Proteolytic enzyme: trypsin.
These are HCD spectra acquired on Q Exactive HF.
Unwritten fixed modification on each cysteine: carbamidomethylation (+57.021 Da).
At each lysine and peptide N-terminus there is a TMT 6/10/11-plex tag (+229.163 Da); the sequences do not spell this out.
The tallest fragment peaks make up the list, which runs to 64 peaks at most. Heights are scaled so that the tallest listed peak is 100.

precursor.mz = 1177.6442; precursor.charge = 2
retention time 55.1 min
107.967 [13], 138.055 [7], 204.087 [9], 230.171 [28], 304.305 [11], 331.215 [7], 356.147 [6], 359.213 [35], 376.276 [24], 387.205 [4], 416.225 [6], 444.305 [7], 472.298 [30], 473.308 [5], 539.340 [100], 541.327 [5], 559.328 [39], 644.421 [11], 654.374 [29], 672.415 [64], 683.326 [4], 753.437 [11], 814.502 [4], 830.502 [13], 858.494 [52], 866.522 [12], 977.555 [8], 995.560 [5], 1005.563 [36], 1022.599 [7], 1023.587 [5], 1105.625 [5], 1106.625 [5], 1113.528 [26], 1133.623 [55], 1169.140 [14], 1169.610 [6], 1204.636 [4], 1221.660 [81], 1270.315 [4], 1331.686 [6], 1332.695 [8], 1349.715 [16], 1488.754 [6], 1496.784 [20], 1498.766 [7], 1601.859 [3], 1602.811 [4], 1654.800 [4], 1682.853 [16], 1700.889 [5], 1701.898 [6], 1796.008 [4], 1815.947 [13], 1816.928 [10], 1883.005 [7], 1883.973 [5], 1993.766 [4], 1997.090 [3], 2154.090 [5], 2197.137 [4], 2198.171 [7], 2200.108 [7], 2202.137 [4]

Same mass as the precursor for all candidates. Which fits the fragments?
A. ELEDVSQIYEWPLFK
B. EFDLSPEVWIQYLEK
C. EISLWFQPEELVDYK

C - EISLWFQPEELVDYK.

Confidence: 0.99
Marked peaks:
539.340,y2
1221.660,y8
672.415,b4
1133.623,b7
858.494,b5
559.328,b3
1005.563,b6
359.213,b1
472.298,b2
654.374,y3
230.171,tag ion
376.276,y1
1496.784,y10
1349.715,y9
1682.853,y11
1169.140,parent-NH3 2+
830.502,a5
1815.947,b13
866.522,y5
753.437,y4
644.421,a4
1332.695,y9-NH3
977.555,y6-H2O
331.215,a1
1883.005,y13
444.305,a2
356.147,internal-PEE
1488.754,b10
1106.625,a7 isotope
1105.625,a7
995.560,y6
541.327,b3-H2O
683.326,internal-PEELVD
1204.636,y8-NH3
387.205,internal-SLW
1601.859,b11